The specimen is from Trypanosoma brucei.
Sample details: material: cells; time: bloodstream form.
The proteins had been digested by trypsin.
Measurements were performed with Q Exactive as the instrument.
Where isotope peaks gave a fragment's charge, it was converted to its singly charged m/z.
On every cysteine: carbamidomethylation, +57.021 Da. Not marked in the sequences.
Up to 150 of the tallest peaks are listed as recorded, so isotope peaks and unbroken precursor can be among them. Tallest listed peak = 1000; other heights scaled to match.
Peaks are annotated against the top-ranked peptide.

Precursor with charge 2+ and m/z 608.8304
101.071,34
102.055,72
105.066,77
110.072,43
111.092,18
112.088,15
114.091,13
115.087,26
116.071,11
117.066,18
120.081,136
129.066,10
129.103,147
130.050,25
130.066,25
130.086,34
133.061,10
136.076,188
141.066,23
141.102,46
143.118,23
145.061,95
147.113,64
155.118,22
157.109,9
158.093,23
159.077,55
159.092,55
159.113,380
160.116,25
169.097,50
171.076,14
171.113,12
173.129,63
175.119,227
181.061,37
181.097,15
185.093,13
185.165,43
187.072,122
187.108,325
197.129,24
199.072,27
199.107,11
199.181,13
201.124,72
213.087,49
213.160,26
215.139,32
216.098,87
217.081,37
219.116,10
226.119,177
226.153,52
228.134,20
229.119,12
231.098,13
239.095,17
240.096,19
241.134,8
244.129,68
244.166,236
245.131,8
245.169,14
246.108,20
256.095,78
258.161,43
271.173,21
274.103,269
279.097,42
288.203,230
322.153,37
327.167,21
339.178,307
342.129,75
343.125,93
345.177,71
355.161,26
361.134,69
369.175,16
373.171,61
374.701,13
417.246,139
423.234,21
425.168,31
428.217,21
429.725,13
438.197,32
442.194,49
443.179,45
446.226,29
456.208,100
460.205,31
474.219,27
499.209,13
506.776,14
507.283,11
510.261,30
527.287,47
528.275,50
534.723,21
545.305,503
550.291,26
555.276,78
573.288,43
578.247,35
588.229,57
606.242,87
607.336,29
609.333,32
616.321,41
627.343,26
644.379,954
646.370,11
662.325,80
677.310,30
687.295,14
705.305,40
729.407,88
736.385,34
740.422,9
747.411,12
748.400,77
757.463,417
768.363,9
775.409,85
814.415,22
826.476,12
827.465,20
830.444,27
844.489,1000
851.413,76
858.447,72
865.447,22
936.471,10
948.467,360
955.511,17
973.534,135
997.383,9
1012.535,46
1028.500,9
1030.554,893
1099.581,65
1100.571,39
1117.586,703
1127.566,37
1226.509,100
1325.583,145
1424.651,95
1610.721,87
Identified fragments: y1 at 175.119 | y2 at 288.203 | y3 at 417.246 | y4 at 545.305 | y5 at 644.379 | y6 at 757.463 | y7 at 844.489 | y8 at 973.534 | y9 at 1030.554 | y10 at 1117.586 | b2 at 187.108 | b3 at 244.129 | b4 at 373.171 | b5 at 460.205 | b6 at 573.288 | y1-H2O at 157.109 | y1-NH3 at 158.093 | y2-NH3 at 271.173 | y4-NH3 at 528.275 | y5-NH3 at 627.343 | y7-H2O at 826.476 | y7-NH3 at 827.465 | y9-H2O at 1012.535 | y9-H2O²⁺ at 506.776 | y10-H2O at 1099.581 | y10-H2O²⁺ at 550.291 | b2-H2O at 169.097 | b3-H2O at 226.119 | b4-H2O at 355.161 | b5-H2O at 442.194 | b6-H2O at 555.276 | a2 at 159.113 | a4 at 345.177 | internal-SG-CO at 117.066 | internal-SG at 145.061 | internal-GE-CO at 159.077 | internal-SI-CO at 173.129 | internal-IV-CO at 185.165 | internal-GE at 187.072 | internal-ES-H2O at 199.072 | internal-SI at 201.124 | internal-IV at 213.160 | internal-ES at 217.081 | internal-VQ at 228.134 | internal-SGE-H2O at 256.095 | internal-SGE at 274.103 | internal-SGES at 361.134 | Imm-Q at 101.071 | Imm-E at 102.055 | Imm-R-NH3 at 112.088 | a2 13C at 160.116 | b3 13C at 245.131
Proposed sequence: VSGESIVQELR
Confidence: 0.99
Mods: none
Calculated monoisotopic mass: 1215.6459 Da
Mass error: +0.3 ppm
Share of listed intensity explained: 63%
Bond coverage: 10 of 10
From protein: Uncharacterized protein (Tb07.22O10.860, Q57XK9)
Species: Trypanosoma brucei
Observed mass: 1215.646 Da
Order not fixed by the main ion series: none